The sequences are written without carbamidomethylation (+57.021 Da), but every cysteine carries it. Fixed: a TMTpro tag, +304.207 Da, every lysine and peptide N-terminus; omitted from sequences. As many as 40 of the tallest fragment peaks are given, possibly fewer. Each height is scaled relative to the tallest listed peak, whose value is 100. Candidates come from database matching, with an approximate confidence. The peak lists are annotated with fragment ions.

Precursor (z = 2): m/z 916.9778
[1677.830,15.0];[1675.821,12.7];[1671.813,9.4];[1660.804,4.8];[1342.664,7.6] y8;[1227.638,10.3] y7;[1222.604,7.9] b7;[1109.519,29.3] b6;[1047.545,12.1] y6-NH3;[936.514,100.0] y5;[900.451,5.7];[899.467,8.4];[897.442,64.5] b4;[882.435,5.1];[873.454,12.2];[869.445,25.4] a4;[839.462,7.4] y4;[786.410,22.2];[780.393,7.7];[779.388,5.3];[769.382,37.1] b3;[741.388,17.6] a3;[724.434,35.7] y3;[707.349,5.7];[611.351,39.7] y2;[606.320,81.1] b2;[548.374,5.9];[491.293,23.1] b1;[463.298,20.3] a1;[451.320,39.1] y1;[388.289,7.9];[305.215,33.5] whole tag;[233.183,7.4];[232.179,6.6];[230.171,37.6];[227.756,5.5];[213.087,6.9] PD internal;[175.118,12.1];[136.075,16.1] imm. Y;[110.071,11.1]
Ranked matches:
- WDYQPDICK [high]
Modified residues: only the fixed ones
Elemental formula: C71[13C]14H127N15[15N]4O23S
Precursor mass error: -0.7 ppm
Cleavages seen: 8 of 8
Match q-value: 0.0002
Precursor neutral mass: 1831.941 Da

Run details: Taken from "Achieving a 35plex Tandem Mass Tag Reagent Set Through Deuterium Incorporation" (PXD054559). The sample under study is from Homo sapiens. Sample conditions: material: cells. Cleaved with trypsin. Fragmentation mode: HCD.